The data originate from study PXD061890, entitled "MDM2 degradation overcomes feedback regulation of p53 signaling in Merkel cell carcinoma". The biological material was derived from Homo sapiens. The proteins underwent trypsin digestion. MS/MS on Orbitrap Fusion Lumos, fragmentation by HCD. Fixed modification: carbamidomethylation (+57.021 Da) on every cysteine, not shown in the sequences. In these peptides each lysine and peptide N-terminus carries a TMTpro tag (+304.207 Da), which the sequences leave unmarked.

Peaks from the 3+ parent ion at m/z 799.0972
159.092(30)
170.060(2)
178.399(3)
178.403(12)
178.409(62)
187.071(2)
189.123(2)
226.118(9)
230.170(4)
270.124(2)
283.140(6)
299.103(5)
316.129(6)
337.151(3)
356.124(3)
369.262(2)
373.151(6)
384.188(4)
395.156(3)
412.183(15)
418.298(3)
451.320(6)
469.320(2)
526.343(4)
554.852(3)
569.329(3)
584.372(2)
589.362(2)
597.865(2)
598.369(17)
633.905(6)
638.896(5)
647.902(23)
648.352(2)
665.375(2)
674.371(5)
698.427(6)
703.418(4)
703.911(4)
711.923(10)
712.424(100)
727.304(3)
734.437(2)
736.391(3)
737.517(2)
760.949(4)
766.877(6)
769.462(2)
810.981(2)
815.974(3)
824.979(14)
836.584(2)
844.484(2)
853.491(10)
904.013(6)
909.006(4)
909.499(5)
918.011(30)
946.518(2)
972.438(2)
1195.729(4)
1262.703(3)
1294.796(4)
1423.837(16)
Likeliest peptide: KVTNGSVEPQGEWEGAV - near certain
Precursor mass error: +0.9 ppm
Share of listed intensity explained: 66%
Backbone bonds with an ion: 13 of 16
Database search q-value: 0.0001
From protein: Protein GPR107 (GPR107, Q5VW38)
Protein positions: 584-600
Fragment assignments: 159.09 is Imm-W, 187.07 is int GE, 189.12 is y2, 226.12 is int PQ, 283.14 is int PQG, 316.13 is int EW, 369.26 is b1²⁺, 373.15 is int GEW, 412.18 is int EPQG, 469.32 is b3²⁺, 526.34 is b4²⁺, 554.85 is b5²⁺, 589.36 is b6-H2O²⁺, 598.37 is b6²⁺, 638.90 is b7-H2O²⁺, 647.90 is b7²⁺, 703.42 is b8-H2O²⁺, 703.91 is b8-NH3²⁺, 712.42 is b8²⁺, 727.30 is int PQGEWE, 737.52 is b1, 760.95 is b9²⁺, 815.97 is b10-H2O²⁺, 824.98 is b10²⁺, 836.58 is b2, 844.48 is b11-H2O²⁺, 853.49 is b11²⁺, 909.01 is b12-H2O²⁺, 909.50 is b12-NH3²⁺, 918.01 is b12²⁺, 972.44 is y9, 1195.73 is b6, 1294.80 is b7, 1423.84 is b8